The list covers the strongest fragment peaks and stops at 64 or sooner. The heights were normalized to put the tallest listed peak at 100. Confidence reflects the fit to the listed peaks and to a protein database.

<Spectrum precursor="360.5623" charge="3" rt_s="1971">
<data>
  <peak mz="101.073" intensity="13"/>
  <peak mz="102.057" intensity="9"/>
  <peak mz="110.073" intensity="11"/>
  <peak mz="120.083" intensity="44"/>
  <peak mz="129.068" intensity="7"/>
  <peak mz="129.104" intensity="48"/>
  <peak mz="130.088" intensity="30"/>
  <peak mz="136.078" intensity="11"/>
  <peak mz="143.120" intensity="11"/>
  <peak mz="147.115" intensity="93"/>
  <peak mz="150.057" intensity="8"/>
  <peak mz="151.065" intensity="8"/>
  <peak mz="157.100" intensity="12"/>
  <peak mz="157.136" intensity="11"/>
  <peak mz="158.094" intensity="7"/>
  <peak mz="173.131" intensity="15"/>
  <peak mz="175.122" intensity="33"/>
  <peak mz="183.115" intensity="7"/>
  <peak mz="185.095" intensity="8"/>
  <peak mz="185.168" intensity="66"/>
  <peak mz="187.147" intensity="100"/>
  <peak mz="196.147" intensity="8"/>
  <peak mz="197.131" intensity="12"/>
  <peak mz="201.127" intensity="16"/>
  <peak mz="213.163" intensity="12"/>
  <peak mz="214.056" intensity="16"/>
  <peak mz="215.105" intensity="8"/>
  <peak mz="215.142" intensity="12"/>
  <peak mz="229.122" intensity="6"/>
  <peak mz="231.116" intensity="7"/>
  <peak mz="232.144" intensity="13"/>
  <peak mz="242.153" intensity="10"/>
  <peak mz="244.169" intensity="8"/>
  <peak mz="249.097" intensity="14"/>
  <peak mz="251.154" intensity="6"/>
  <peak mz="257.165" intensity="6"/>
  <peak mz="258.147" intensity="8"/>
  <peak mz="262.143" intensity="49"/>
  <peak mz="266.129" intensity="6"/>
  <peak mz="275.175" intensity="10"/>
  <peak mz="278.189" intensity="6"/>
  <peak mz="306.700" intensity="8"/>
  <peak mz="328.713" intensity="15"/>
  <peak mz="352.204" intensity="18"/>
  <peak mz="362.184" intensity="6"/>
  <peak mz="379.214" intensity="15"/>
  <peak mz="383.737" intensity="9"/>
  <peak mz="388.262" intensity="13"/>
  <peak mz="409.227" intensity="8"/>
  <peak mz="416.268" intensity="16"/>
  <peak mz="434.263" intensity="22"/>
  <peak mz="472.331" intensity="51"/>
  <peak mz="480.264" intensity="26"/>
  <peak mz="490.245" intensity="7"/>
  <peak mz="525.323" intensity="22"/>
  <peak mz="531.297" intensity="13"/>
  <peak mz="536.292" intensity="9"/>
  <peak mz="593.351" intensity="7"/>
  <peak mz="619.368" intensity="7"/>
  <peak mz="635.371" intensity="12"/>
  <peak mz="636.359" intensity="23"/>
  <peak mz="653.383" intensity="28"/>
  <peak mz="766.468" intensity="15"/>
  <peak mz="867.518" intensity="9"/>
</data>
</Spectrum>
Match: IVTIQHLQK
Conf.: firm
Mods: none | Calculated mass: 1078.6499 Da | Precursor error: +14.0 ppm | Share of listed intensity explained: 42% | Cleavages seen: 7 of 8 | From protein: ABC transporter (ATP-binding protein) efflux of cationic peptides bacitracin ABC efflux transporter (yxdL, A0A1D2L950) | Organism: Brochothrix thermosphacta | Neutral mass: 1078.665 Da | Residues whose order the peaks leave open: I1-V2
Peak assignments: y1+ at 147.12, y2+ at 275.18, y3+ at 388.26, y4+ at 525.32, y5+ at 653.38, y6+ at 766.47, y6++ at 383.74, y7+ at 867.52, y7++ at 434.26, b2+ at 213.16, y1-H2O+ at 129.10, y1-NH3+ at 130.09, y2-H2O+ at 257.17, y2-NH3+ at 258.15, y5-NH3+ at 636.36, a2+ at 185.17, internal IQH at 379.21, internal TIQH at 480.26, Q immonium at 101.07, H immonium at 110.07

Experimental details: The sample: material: bacterial cells; medium: meat simulation medium; time: exponential growth phase. Proteins were subjected to digestion with trypsin. MS instrument: Q Exactive HF-X | fragmentation: HCD.